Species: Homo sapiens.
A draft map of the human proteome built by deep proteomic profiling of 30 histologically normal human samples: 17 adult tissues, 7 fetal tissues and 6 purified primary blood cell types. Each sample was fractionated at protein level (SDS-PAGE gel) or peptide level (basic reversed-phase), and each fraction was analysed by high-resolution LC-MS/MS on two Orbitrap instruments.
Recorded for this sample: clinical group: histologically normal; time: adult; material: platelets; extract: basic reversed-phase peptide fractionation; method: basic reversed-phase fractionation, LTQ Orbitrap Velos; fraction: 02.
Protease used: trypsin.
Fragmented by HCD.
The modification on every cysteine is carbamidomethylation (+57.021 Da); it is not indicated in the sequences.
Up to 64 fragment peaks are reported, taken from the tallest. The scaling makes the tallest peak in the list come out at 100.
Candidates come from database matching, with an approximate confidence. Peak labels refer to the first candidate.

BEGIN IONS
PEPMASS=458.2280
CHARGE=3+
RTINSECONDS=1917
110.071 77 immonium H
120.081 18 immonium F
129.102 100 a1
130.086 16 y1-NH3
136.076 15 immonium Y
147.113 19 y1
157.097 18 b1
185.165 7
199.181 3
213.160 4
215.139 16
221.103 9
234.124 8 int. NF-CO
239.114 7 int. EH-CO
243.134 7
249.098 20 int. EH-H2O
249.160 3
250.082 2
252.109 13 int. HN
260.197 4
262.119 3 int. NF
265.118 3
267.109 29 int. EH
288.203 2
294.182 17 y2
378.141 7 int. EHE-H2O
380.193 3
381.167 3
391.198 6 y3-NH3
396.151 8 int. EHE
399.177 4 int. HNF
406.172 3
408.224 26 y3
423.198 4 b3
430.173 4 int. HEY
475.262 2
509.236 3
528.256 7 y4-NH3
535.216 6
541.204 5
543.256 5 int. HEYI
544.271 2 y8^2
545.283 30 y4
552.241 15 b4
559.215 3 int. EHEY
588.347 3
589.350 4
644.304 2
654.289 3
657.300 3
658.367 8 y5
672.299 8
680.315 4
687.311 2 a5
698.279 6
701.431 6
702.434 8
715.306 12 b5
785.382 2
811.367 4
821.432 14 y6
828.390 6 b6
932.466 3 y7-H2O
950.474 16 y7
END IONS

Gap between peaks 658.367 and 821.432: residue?
Gap 163.065: tyrosine (Y), residue mass 163.063.

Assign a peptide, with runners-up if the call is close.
{"[+43.0058]-LEHEYIHNFK": 0.99}

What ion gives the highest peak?
m/z 129.102 is labelled a1, which refers to the first residue (L), charge 1+, minus CO.